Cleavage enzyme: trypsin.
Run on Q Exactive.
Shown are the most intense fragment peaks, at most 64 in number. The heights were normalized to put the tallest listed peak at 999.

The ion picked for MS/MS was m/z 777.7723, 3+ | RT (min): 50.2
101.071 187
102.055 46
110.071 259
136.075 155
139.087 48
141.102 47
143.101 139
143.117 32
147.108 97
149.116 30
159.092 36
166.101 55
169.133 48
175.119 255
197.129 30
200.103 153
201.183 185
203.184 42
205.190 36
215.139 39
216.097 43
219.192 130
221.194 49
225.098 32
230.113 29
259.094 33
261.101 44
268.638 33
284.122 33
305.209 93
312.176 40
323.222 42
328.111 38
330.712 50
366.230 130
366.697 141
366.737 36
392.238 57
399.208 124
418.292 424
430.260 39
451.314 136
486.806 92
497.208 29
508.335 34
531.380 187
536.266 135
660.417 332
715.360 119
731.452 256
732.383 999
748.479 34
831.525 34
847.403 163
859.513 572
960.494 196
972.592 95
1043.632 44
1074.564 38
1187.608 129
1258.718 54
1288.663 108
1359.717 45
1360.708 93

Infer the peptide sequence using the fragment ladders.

Precursor: m/z 777.7723; charge: 3+; neutral mass: 2330.295 Da.

Beginning at water plus a proton (19.018), read the y ions from the C-terminus:
y1 175.119: +156.101 = R
y2 312.176: +137.057 = H
y3 399.208: +87.032 = S
y4 536.266: +137.058 = H
y6 732.383: +196.117 = a gap consistent with P + V
y7 847.403: +115.020 = D
y8 960.494: +113.091 = L/I
y? 1187.608: +227.114 = a gap consistent with L/I + N, or Q + V
y? 1288.663: +101.055 = T
y? 1359.717: +71.054 = A
Last y ion to MH+: 971.59 = unidentified residues

b series, read from the N-terminus, beginning at a proton (1.007):
b1 418.292: +417.285 = L/I with the terminal +304.21
b2 531.380: +113.088 = L/I
b3 660.417: +129.037 = E
b4 731.452: +71.035 = A
b5 859.513: +128.061 = Q
b6 972.592: +113.079 = L/I
b7 1043.632: +71.040 = A
b? 1258.718: +215.086 = a gap consistent with N + T, or Q + S

From b 1258.718, y 1187.608 and the neutral mass: 114.02 = unidentified residues
From b 1258.718, y 960.494 and the neutral mass: 113.10 = L/I

That gives [iTRAQ8plex]-LLEAQLAT[gap 114.02]LLD[gap 196.117]HSHR; these steps do not settle the rest. Each L may be isoleucine.

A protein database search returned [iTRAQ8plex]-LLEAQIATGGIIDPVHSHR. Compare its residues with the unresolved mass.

GG weighs 114.043, for the gap of 114.02.
PV weighs 196.121, for the gap of 196.117.
The peptide's calculated mass is 2330.301 Da.

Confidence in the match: firm
Ions assigned: 175.119 (y1+) | 312.176 (y2+) | 399.208 (y3+) | 536.266 (y4+) | 268.638 (y4++) | 732.383 (y6+) | 366.697 (y6++) | 847.403 (y7+) | 960.494 (y8+) | 1187.608 (y11+) | 1288.663 (y12+) | 1359.717 (y13+) | 418.292 (b1+) | 531.380 (b2+) | 660.417 (b3+) | 731.452 (b4+) | 859.513 (b5+) | 972.592 (b6+) | 1043.632 (b7+) | 1258.718 (b10+) | 715.360 (y6-NH3+) | 200.103 (internal AQ) | 216.097 (internal TGG) | 225.098 (internal HS) | 230.113 (internal ATG) | 101.071 (immonium Q) | 102.055 (immonium E) | 110.071 (immonium H) | 305.209 (tag ion)